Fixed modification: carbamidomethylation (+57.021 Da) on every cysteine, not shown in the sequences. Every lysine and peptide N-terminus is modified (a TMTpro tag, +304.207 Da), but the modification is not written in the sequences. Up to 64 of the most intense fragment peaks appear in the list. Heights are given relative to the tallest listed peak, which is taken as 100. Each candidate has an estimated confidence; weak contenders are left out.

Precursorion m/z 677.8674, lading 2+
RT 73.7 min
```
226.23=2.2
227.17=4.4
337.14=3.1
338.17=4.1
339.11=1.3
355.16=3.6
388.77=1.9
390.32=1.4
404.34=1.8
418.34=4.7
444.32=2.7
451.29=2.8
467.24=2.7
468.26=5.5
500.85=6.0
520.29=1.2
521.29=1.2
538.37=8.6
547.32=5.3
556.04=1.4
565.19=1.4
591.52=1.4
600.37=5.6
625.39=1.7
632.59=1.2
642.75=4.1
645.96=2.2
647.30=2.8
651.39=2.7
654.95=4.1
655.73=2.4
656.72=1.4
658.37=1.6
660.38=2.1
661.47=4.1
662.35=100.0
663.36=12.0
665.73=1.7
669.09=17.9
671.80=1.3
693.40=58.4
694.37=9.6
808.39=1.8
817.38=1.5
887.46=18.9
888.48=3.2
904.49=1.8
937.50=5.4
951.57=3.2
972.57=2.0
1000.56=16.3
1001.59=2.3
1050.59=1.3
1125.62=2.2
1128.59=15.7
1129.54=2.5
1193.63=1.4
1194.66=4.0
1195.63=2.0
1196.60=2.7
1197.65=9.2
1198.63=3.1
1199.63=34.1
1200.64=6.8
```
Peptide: IEDPQIQAH (99%)
PTMs: only the fixed ones; Formula: C53[13C]7H96N14[15N]2O19; Theoretical neutral mass: 1353.7213 Da; Precursor mass error: -0.8 ppm; Source protein: Mediator of RNA polymerase II transcription subunit 17 (MED17, Q9NVC6); Residues: 455-463; Specificity: one end was not made by the enzyme
Ions assigned: 662.35 -> b3 | 693.40 -> y6 | 1199.63 -> b8 | 887.46 -> b5 | 669.09 -> parent-H2O^2+ | 1000.56 -> b6 | 1128.59 -> b7 | 663.36 -> b3 13C | 694.37 -> y6 13C | 1200.64 -> b8 13C | 468.26 -> y4 | 937.50 -> y8 | 547.32 -> b2 | 418.34 -> b1 | 227.17 -> y2 | 338.17 -> y3-NH3 | 355.16 -> y3 | 888.48 -> b5 13C | 337.14 -> y3-H2O | 451.29 -> y4-NH3 | 1129.54 -> b7 13C | 1001.59 -> b6 13C | 390.32 -> a1

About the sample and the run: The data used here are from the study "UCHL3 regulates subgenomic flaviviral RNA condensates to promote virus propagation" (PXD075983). The sample was obtained from Homo sapiens. Sample conditions: strain: HEK293; material: streptavidin pulldown of cell lysate; extract: biotinylated proteins (BASU proximity labelling, streptavidin enrichment); mixed conditions: ZIKV sfRNA-BoxB or control RNA motif, Zika virus or mock infection. Protease: trypsin. Data were collected with CID fragmentation on Q Exactive HF. Expect fragment mass errors of up to 0.5 m/z.